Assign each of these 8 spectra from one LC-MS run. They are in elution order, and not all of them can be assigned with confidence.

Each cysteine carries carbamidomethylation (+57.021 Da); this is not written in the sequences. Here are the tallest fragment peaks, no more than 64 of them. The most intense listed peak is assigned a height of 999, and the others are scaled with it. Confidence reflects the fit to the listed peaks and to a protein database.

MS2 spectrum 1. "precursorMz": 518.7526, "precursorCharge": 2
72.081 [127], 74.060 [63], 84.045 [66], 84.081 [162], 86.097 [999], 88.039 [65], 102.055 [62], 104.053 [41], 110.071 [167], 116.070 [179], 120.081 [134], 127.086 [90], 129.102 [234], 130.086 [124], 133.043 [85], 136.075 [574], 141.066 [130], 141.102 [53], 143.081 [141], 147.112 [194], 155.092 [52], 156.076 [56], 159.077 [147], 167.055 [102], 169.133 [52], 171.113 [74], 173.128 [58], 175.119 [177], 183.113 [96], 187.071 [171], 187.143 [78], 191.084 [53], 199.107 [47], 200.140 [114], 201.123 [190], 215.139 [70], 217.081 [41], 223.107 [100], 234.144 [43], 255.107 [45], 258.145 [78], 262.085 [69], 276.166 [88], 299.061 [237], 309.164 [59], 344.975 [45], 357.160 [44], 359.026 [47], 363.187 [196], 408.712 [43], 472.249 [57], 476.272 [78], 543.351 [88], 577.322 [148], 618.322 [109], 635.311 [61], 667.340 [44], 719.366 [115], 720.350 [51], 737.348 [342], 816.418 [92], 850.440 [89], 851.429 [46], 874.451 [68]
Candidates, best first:
  ADICTLSEK [0.99]
Species: Homo sapiens
Explained peaks: 147.112: y1 | 363.187: y3 | 476.272: y4 | 577.322: y5 | 737.348: y6 | 850.440: y7 | 187.071: b2 | 129.102: y1-H2O | 130.086: y1-NH3 | 258.145: y2-H2O | 159.077: a2 | 74.060: Imm-T | 84.045: Imm-E-H2O | 84.081: Imm-K-NH3 | 86.097: Imm-L/I | 88.039: Imm-D | 102.055: Imm-E | 133.043: Imm-C(cam)

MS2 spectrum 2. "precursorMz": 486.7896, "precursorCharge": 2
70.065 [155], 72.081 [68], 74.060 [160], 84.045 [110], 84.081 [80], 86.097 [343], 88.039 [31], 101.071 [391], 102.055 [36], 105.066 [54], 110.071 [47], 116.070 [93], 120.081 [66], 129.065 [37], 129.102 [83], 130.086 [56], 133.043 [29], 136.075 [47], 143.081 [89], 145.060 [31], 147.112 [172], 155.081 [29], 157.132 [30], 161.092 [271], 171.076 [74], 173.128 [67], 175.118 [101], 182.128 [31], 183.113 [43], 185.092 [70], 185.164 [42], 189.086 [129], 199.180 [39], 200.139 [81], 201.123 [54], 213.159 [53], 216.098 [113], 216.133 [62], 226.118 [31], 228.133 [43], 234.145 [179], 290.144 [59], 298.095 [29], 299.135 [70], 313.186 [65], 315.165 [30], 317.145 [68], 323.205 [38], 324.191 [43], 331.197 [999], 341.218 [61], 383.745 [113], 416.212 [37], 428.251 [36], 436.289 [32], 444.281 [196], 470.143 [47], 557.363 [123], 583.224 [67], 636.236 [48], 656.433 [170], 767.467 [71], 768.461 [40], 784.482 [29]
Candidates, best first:
  TSQVLLPSK [0.99]
Explained peaks: 147.112: y1 | 234.145: y2 | 331.197: y3 | 444.281: y4 | 557.363: y5 | 656.433: y6 | 189.086: b2 | 317.145: b3 | 416.212: b4 | 129.102: y1-H2O | 130.086: y1-NH3 | 216.133: y2-H2O | 313.186: y3-H2O | 767.467: y7-NH3 | 383.745: y7-H2O^2 | 171.076: b2-H2O | 299.135: b3-H2O | 74.060: a1 | 161.092: a2 | 185.092: internal PS | 185.164: internal VL-CO | 200.139: internal QV-CO | 213.159: internal VL | 216.098: internal SQ | 228.133: internal QV | 315.165: internal SQV | 341.218: internal QVL | 428.251: internal SQVL | 70.065: Imm-P | 72.081: Imm-V | 84.045: Imm-Q-NH3 | 84.081: Imm-K-NH3 | 86.097: Imm-L/I | 101.071: Imm-Q

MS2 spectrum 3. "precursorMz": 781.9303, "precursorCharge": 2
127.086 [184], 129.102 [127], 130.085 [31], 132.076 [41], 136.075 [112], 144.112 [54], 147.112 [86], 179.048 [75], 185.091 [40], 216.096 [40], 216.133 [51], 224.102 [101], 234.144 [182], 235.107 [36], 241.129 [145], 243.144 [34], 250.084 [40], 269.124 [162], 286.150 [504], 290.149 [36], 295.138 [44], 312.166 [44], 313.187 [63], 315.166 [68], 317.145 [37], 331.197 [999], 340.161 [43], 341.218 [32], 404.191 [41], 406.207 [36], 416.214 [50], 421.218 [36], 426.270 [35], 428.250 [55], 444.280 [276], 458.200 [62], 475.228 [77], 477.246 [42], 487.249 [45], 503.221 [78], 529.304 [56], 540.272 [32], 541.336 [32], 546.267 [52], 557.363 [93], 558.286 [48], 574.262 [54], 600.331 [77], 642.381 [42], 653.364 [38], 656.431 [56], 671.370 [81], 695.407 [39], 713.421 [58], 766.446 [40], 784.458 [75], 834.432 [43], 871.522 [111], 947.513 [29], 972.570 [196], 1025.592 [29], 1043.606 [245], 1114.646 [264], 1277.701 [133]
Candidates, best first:
  GGK(carb)YAATSQVLLPSK [0.90]
Explained peaks: 147.112: y1 | 234.144: y2 | 331.197: y3 | 444.280: y4 | 557.363: y5 | 656.431: y6 | 871.522: y8 | 972.570: y9 | 1043.606: y10 | 1114.646: y11 | 1277.701: y12 | 286.150: b3 | 129.102: y1-H2O | 130.085: y1-NH3 | 216.133: y2-H2O | 313.187: y3-H2O | 426.270: y4-H2O | 1025.592: y10-H2O | 269.124: b3-NH3 | 503.221: b5-NH3 | 574.262: b6-NH3 | 185.091: internal PS | 216.096: internal SQ | 235.107: internal YA | 315.166: internal SQV | 317.145: internal TSQ | 341.218: internal QVL | 406.207: internal K(carb)YA | 416.214: internal TSQV | 428.250: internal SQVL | 477.246: internal K(carb)YAA | 136.075: Imm-Y

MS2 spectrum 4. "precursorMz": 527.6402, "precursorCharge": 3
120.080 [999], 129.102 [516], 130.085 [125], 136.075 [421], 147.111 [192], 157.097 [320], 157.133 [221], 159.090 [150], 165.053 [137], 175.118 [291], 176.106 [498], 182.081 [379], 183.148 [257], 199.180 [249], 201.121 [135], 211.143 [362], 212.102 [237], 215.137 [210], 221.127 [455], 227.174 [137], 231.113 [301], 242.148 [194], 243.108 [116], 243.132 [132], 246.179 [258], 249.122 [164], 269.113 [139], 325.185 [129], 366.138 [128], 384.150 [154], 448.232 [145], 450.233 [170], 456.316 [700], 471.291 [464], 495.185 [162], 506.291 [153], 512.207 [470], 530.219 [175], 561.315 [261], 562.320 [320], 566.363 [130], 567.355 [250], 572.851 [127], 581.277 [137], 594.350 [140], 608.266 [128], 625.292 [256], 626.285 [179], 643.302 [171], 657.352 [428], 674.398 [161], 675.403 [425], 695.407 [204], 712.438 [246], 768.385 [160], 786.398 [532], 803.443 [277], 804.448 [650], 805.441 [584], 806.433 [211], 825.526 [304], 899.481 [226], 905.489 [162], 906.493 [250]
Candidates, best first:
  EGTNQLLLQQPLVK [0.99]
Species: Homo sapiens
Explained peaks: 147.111: y1 | 246.179: y2 | 456.316: y4 | 712.438: y6 | 825.526: y7 | 530.219: b5 | 643.302: b6 | 129.102: y1-H2O | 130.085: y1-NH3 | 567.355: y5-NH3 | 695.407: y6-NH3 | 384.150: b4-H2O | 512.207: b5-H2O | 625.292: b6-H2O | 626.285: b6-NH3

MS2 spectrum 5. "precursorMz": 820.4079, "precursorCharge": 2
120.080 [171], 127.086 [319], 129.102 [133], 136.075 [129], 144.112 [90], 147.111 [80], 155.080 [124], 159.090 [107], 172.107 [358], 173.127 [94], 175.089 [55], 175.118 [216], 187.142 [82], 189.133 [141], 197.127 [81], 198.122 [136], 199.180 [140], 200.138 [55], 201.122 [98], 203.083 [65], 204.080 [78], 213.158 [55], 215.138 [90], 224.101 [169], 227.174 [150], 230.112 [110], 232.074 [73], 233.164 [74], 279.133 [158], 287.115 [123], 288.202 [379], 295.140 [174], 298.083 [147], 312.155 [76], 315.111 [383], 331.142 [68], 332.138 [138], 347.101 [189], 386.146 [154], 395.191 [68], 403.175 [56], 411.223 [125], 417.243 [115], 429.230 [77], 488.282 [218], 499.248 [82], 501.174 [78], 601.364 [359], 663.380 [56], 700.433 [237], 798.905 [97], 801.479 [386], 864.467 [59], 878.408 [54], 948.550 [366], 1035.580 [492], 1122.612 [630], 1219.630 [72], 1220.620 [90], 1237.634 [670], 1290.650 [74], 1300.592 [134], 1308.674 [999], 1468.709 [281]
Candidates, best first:
  K(carb)CADSSFTVLAELR [0.50]
  (carb)-KCADSSFTVLAELR [0.35]
The fragments leave the site open.
Species: Homo sapiens
Explained peaks (top candidate): 175.118: y1 | 288.202: y2 | 417.243: y3 | 488.282: y4 | 601.364: y5 | 700.433: y6 | 801.479: y7 | 948.550: y8 | 1035.580: y9 | 1122.612: y10 | 1237.634: y11 | 1308.674: y12 | 1468.709: y13 | 332.138: b2 | 403.175: b3 | 1219.630: y11-H2O | 1220.620: y11-NH3 | 315.111: b2-NH3 | 386.146: b3-NH3 | 501.174: b4-NH3 | 144.112: a1 | 173.127: internal TV-CO | 201.122: internal TV | 204.080: internal CA-CO | 213.158: internal VL | 232.074: internal CA | 347.101: internal CAD | 120.080: Imm-F

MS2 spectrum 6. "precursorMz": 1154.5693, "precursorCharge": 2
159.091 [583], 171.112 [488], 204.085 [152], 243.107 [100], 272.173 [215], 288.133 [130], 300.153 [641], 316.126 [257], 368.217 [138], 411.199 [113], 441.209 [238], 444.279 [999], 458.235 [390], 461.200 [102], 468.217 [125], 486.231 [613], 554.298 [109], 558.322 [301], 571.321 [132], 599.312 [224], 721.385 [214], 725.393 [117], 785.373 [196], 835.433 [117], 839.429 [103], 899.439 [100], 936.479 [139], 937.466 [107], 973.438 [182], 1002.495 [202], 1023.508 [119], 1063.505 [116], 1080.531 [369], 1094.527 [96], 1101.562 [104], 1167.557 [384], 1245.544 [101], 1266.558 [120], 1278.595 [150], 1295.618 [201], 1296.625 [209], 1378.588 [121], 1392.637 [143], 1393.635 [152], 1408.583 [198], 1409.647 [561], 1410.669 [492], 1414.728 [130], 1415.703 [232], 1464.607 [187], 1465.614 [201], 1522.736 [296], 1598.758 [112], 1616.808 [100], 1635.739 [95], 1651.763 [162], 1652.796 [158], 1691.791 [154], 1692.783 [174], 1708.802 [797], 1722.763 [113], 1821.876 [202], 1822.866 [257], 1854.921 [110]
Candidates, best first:
  LEWIGEIYHSGSTNYNPSLK [0.75]
  LEWGIEIYHSGSTNYNPSLK [0.10]
The peaks leave doubt about the order of one residue pair.
Explained peaks (top candidate): 444.279: y4 | 558.322: y5 | 721.385: y6 | 835.433: y7 | 936.479: y8 | 1023.508: y9 | 1080.531: y10 | 1167.557: y11 | 599.312: b5 | 1063.505: y10-NH3 | 1691.791: y15-H2O | 1692.783: y15-NH3 | 411.199: b3-H2O | 785.373: b14-H2O^2 | 571.321: a5 | 300.153: internal IGE | 486.231: internal EWIG | 159.091: Imm-W

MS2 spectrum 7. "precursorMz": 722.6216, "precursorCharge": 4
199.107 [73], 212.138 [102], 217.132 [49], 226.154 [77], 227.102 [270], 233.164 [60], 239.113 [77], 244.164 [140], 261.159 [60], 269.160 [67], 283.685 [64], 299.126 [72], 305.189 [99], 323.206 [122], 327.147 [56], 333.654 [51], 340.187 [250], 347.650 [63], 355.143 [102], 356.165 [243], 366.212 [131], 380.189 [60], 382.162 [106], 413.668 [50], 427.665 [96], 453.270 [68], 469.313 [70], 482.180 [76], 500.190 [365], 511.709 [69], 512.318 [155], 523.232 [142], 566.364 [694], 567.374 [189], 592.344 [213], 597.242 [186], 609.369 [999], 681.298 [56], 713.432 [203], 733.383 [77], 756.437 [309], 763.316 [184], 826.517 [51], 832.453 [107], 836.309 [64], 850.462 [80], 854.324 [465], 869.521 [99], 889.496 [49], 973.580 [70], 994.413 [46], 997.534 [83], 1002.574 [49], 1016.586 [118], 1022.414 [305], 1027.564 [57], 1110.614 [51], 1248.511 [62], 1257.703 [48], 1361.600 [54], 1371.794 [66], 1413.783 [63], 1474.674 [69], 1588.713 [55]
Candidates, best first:
  THTCPPCPAPELLGGPSVFLFPPK(carb)PK [0.90]
Explained peaks: 244.164: y2 | 512.318: y4 | 609.369: y5 | 305.189: y5^2 | 756.437: y6 | 869.521: y7 | 1016.586: y8 | 1413.783: y13 | 239.113: b2 | 500.190: b4 | 597.242: b5 | 299.126: b5^2 | 347.650: b6^2 | 854.324: b7 | 427.665: b7^2 | 1022.414: b9 | 511.709: b9^2 | 1248.511: b11 | 1361.600: b12 | 681.298: b12^2 | 1474.674: b13 | 1588.713: b15 | 226.154: y2-H2O | 592.344: y5-NH3 | 482.180: b4-H2O | 836.309: b7-H2O | 994.413: a9 | 199.107: internal PE-CO | 227.102: internal PE | 233.164: internal FL-CO | 261.159: internal FL | 269.160: internal PK(carb) | 340.187: internal PEL | 355.143: internal CPP | 366.212: internal PPK(carb) | 453.270: internal PELL | 523.232: internal PPCPA

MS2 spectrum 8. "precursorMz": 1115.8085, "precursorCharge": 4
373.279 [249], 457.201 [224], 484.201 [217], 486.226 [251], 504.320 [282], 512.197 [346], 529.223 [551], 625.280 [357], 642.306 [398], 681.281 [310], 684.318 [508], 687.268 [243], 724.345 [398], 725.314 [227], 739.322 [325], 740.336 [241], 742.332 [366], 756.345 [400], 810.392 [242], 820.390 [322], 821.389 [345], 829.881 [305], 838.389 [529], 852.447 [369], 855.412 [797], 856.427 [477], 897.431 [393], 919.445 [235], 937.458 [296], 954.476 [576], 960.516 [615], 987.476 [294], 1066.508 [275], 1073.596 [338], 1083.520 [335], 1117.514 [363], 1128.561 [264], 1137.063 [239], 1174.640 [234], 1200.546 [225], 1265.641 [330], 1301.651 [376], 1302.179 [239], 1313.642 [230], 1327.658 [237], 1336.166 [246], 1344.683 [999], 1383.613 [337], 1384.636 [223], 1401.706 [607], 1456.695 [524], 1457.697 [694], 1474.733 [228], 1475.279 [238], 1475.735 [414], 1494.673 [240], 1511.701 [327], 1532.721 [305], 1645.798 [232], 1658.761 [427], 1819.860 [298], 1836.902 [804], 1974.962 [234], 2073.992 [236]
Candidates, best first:
  LGEDNINVVEGNEQFISASK(carb)SIVHPSYNSNTLNNDIMLIK [0.35]
Explained peaks: 373.279: y3 | 504.320: y4 | 960.516: y8 | 1073.596: y9 | 1174.640: y10 | 1836.902: y16 | 987.476: y17^2 | 1137.063: y20^2 | 1301.651: y23^2 | 1401.706: y25^2 | 1475.279: y26^2 | 529.223: b5 | 642.306: b6 | 756.345: b7 | 855.412: b8 | 954.476: b9 | 1083.520: b10 | 1383.613: b13 | 1511.701: b14 | 1658.761: b15 | 1819.860: y16-NH3 | 1128.561: y20-NH3^2 | 1336.166: y24-H2O^2 | 512.197: b5-NH3 | 625.280: b6-NH3 | 739.322: b7-NH3 | 838.389: b8-NH3 | 937.458: b9-NH3 | 1066.508: b10-NH3 | 1494.673: b14-NH3 | 457.201: internal DNIN

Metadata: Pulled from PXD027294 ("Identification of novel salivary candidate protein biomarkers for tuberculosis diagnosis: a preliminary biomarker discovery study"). The sample was obtained from Homo sapiens. Recorded for this sample: material: saliva. The proteins underwent trypsin digestion. Peptides were fragmented with HCD and the spectra were recorded on Q Exactive.